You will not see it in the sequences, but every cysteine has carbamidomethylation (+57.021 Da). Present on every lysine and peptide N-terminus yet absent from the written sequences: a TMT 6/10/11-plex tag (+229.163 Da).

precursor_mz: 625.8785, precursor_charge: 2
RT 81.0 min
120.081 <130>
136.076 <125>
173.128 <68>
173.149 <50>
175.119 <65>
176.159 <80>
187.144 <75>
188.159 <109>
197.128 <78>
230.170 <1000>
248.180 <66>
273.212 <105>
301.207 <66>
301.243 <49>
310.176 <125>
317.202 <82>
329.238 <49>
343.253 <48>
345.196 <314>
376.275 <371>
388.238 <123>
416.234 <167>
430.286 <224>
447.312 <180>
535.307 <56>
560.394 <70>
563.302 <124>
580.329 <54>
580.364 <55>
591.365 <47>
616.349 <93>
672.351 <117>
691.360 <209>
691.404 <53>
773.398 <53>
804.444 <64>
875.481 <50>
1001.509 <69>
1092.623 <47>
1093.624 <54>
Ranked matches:
1) DAFQLAK	0.99
Modifications: only the fixed ones
Mass error: -0.9 ppm
Matched intensity: 64%
Backbone bonds with an ion: 6 of 6
Order not fixed by the main ion series: none
Peak labels:
120.081 <130> <imm(F)>
136.076 <125> <?>
173.128 <68> <?>
173.149 <50> <?>
175.119 <65> <?>
176.159 <80> <?>
187.144 <75> <?>
188.159 <109> <?>
197.128 <78> <?>
230.170 <1000> <intact tag>
248.180 <66> <?>
273.212 <105> <?>
301.207 <66> <?>
301.243 <49> <?>
310.176 <125> <?>
317.202 <82> <a1>
329.238 <49> <?>
343.253 <48> <?>
345.196 <314> <b1>
376.275 <371> <y1>
388.238 <123> <a2>
416.234 <167> <b2>
430.286 <224> <y2-NH3>
447.312 <180> <y2>
535.307 <56> <a3>
560.394 <70> <y3>
563.302 <124> <b3>
580.329 <54> <?>
580.364 <55> <?>
591.365 <47> <?>
616.349 <93> <?>
672.351 <117> <?>
691.360 <209> <b4>
691.404 <53> <?>
773.398 <53> <?>
804.444 <64> <b5>
875.481 <50> <b6>
1001.509 <69> <?>
1092.623 <47> <?>
1093.624 <54> <?>

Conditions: Digested with trypsin. Tandem mass spectra were obtained on Q Exactive by means of HCD fragmentation.